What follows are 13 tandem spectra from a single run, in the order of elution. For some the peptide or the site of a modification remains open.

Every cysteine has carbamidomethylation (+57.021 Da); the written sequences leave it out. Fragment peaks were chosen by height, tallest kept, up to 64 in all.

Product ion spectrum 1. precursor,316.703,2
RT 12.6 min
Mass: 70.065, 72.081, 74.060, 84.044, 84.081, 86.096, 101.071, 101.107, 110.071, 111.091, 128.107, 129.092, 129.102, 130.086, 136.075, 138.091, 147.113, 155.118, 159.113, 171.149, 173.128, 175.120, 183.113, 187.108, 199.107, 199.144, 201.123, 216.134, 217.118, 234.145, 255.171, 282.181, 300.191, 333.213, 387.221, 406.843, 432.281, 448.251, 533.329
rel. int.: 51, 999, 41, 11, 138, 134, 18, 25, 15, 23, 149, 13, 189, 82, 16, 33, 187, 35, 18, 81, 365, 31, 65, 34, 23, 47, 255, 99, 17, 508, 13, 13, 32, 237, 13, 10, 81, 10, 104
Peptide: unassigned
Precursor neutral mass: 631.391 Da

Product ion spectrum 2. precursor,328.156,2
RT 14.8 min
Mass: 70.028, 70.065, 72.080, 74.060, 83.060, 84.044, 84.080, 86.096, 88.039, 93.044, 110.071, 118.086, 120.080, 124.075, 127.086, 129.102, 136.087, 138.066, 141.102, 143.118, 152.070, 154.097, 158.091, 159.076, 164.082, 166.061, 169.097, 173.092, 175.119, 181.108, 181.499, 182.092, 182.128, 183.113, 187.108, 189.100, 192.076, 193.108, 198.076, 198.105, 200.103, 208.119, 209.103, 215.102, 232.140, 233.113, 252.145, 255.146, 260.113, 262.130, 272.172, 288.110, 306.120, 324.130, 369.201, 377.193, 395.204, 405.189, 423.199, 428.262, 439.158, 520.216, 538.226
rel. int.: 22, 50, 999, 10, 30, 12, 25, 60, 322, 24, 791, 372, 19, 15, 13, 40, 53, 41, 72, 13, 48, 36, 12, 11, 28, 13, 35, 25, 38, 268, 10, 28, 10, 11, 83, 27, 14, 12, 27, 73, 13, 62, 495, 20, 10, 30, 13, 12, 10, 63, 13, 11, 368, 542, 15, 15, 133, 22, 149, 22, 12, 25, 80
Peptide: no confident match
Precursor neutral mass: 654.297 Da

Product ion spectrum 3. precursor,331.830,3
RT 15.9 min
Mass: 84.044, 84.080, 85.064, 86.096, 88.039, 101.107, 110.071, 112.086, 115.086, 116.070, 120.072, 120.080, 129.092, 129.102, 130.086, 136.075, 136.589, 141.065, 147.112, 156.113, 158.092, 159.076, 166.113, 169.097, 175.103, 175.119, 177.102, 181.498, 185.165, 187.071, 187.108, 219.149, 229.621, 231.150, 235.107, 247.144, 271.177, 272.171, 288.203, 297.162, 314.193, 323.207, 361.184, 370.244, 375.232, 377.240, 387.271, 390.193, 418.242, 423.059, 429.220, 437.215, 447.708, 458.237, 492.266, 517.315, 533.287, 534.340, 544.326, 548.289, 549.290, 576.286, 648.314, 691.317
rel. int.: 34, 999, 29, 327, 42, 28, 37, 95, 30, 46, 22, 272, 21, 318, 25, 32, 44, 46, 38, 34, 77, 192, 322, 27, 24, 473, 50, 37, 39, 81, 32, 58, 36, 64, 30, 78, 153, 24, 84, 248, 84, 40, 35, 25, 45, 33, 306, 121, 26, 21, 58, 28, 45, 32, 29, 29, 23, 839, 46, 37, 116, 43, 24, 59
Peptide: VDADFDRR
Posterior probability: 90%
Other possibilities: nothing close
Modified residues: none
Bond coverage: 5 of 7
Source protein: Tsp1 domain TSP12 (Precursor),related protein (TGME49_279420, S8G720)
Precursor neutral mass: 992.468 Da
Peak labels:
88.039,imm(D)
112.086,imm(R-NH3)
120.080,imm(F)
158.092,y1-NH3
166.113,y2++
175.119,y1
187.108,a2
297.162,y4++
314.193,y2-NH3
390.193,y6++
429.220,y3-NH3
447.708,y7++
576.286,y4-NH3
691.317,y5-NH3

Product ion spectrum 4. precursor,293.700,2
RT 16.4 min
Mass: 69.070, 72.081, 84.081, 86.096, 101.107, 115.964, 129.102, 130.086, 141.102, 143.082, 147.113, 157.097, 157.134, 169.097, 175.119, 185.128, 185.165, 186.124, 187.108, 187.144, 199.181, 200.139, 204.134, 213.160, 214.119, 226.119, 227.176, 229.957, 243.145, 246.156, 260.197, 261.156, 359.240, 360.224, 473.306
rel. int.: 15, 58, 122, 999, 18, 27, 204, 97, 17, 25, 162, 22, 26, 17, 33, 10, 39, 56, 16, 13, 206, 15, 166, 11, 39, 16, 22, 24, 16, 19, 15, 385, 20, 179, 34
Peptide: no peptide assigned
Precursor neutral mass: 585.385 Da

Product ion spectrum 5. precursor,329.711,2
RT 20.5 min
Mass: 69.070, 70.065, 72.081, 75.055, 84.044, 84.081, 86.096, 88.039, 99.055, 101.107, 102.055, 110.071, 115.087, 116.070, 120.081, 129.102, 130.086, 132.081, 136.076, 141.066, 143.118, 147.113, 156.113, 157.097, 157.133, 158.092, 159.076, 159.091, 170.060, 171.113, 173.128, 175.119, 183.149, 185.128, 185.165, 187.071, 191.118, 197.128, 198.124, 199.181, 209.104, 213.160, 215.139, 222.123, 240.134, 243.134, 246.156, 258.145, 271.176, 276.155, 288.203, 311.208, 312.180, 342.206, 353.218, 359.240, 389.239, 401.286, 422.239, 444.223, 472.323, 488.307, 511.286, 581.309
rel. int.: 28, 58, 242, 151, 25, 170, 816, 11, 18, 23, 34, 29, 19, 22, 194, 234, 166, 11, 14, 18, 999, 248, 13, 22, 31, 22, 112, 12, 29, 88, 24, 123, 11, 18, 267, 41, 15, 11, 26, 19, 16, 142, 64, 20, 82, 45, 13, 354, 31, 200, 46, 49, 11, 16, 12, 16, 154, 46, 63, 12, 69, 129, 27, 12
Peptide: none found
Precursor neutral mass: 657.407 Da

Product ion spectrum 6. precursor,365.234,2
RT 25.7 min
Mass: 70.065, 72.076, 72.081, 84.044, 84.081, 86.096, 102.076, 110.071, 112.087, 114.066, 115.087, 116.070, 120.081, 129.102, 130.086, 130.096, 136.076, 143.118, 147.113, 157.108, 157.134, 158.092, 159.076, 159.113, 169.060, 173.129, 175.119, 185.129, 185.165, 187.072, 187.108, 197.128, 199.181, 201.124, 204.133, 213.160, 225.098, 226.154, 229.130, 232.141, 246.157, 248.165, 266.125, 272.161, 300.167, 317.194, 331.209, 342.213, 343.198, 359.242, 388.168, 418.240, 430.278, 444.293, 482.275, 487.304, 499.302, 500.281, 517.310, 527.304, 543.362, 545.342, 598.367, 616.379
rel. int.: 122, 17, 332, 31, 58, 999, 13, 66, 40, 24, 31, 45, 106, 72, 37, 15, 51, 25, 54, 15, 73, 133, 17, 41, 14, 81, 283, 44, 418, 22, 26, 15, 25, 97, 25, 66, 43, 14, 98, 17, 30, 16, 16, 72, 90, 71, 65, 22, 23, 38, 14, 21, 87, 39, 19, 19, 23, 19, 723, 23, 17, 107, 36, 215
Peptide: LVSLAAR
Posterior probability: 98%
Other possibilities: nothing close
Modified residues: none
Bond coverage: 6 of 6
Source protein: AP2 domain transcription factor AP2X-4 (AP2X4, S8GEQ8)
Precursor neutral mass: 728.453 Da
Peak labels:
72.081,imm(V)
86.096,imm(L/I)
112.087,imm(R-NH3)
157.108,y1-H2O
157.134,int LA-CO
158.092,y1-NH3
159.113,int VS-CO
173.129,int SL-CO
175.119,y1
185.129,int LA
185.165,a2
187.108,int VS
201.124,int SL
213.160,b2
229.130,y2-NH3
246.157,y2
272.161,int SLA
300.167,y3-NH3
317.194,y3
343.198,int SLAA
430.278,y4
499.302,y5-H2O
500.281,y5-NH3
517.310,y5
598.367,y6-H2O
616.379,y6

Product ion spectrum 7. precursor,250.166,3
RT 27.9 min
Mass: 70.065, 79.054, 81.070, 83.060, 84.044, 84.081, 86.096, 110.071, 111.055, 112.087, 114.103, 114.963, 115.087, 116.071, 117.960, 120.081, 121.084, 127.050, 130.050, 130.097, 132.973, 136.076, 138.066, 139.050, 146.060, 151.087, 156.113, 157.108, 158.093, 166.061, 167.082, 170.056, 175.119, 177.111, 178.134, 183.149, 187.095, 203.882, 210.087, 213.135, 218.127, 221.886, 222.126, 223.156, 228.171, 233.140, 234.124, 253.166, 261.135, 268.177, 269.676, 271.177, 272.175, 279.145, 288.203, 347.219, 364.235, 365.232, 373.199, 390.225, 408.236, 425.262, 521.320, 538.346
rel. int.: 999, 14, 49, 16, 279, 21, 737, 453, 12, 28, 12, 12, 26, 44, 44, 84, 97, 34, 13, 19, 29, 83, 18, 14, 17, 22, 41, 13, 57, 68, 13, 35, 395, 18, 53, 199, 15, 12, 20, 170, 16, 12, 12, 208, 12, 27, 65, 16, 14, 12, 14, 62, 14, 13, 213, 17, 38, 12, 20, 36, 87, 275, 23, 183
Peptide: unknown
Precursor neutral mass: 747.476 Da

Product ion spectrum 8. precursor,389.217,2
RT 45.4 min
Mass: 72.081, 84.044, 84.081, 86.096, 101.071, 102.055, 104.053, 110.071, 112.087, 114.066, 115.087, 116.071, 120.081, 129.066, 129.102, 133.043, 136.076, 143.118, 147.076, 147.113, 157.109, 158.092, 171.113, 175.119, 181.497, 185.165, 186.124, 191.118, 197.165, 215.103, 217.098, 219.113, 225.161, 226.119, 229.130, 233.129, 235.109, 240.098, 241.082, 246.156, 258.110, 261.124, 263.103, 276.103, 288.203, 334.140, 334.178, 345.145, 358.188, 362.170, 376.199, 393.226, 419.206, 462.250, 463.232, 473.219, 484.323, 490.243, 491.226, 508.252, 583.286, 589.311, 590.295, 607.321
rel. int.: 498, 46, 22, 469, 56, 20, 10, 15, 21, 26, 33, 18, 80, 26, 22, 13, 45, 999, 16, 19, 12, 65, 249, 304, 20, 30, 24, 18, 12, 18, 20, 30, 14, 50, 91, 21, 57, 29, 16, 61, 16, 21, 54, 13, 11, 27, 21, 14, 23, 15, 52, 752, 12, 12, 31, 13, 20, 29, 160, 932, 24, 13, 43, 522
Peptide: GLVDFAR
Posterior probability: 85%
Other possibilities: nothing close
Modified residues: none
Bond coverage: 5 of 6
Source protein: DNA/RNA non-specific endonuclease (TGME49_208710, S8FF13)
Precursor neutral mass: 776.419 Da
Peak labels:
72.081,imm(V)
86.096,imm(L/I)
112.087,imm(R-NH3)
120.081,imm(F)
143.118,a2
157.109,y1-H2O
158.092,y1-NH3
171.113,b2
175.119,y1
191.118,int FA-CO
215.103,int VD
219.113,int FA
229.130,y2-NH3
235.109,int DF-CO
246.156,y2
263.103,int DF
334.140,int DFA
362.170,int VDF
376.199,y3-NH3
393.226,y3
490.243,y4-H2O
491.226,y4-NH3
508.252,y4
589.311,y5-H2O
590.295,y5-NH3
607.321,y5

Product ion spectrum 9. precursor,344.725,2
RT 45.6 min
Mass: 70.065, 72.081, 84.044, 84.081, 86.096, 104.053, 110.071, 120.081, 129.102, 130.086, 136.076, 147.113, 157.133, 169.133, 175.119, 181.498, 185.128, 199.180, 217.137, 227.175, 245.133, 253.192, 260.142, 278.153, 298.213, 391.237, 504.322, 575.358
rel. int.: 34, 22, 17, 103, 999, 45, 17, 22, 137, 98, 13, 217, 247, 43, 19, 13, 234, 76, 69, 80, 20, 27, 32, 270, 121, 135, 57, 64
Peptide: unidentified
Precursor neutral mass: 687.435 Da

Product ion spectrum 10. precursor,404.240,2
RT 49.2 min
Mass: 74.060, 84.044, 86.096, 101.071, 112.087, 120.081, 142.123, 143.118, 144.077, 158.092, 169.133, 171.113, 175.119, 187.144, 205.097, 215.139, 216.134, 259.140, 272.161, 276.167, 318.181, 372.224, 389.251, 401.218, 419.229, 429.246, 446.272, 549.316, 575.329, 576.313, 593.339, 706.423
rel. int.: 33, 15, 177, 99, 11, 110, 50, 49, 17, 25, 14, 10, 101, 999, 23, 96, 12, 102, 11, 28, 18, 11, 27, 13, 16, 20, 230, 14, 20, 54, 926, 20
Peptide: TIFGITR
Posterior probability: 98%
Other possibilities: nothing close
Modified residues: none
Bond coverage: 6 of 6
Source protein: Uncharacterized protein (TGME49_308860, A0A125YYN9)
Precursor neutral mass: 806.465 Da
Peak labels:
74.060,a1
86.096,imm(L/I)
112.087,imm(R-NH3)
120.081,imm(F)
143.118,int GI-CO
158.092,y1-NH3
171.113,int GI
175.119,y1
187.144,a2
205.097,int FG
215.139,b2
259.140,y2-NH3
272.161,int GIT
276.167,y2
318.181,int IFG
372.224,y3-NH3
389.251,y3
401.218,b4-H2O
419.229,b4
429.246,y4-NH3
446.272,y4
575.329,y5-H2O
576.313,y5-NH3
593.339,y5
706.423,y6

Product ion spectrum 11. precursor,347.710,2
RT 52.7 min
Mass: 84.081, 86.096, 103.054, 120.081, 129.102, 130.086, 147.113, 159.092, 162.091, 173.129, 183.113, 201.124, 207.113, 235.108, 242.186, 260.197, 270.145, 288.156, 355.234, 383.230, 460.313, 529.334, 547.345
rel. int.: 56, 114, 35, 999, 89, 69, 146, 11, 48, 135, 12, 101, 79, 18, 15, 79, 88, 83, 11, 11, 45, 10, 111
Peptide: no peptide assigned
Precursor neutral mass: 693.405 Da

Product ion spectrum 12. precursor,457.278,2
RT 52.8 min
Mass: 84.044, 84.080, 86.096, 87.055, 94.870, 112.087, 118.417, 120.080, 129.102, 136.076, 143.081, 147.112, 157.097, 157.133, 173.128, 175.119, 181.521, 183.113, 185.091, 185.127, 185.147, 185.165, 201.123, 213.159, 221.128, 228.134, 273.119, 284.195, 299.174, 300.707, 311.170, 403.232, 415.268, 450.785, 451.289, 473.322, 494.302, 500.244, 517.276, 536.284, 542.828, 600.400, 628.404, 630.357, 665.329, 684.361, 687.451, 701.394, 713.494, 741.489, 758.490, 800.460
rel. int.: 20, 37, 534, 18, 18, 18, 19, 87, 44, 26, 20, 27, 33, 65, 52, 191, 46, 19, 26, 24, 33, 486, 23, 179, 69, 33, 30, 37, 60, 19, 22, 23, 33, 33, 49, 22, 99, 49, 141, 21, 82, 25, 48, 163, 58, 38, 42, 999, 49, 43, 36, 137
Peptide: unidentified
Precursor neutral mass: 912.541 Da

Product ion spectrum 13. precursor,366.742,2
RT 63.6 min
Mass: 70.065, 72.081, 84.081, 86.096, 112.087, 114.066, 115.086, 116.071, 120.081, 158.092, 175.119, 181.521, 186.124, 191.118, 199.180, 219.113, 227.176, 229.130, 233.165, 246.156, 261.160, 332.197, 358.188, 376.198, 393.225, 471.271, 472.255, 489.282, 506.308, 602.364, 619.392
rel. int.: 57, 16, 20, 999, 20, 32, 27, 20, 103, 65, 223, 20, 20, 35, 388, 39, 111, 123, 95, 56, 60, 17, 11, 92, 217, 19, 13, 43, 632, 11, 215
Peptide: unassigned
Precursor neutral mass: 731.469 Da

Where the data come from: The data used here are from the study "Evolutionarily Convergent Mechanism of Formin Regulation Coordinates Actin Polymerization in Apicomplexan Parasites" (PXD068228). The sample material stems from Toxoplasma gondii ME49. The sample: strain: ME49; extract: in-gel tryptic digest. The protease here was trypsin. Mass spectrometer used: Orbitrap Eclipse.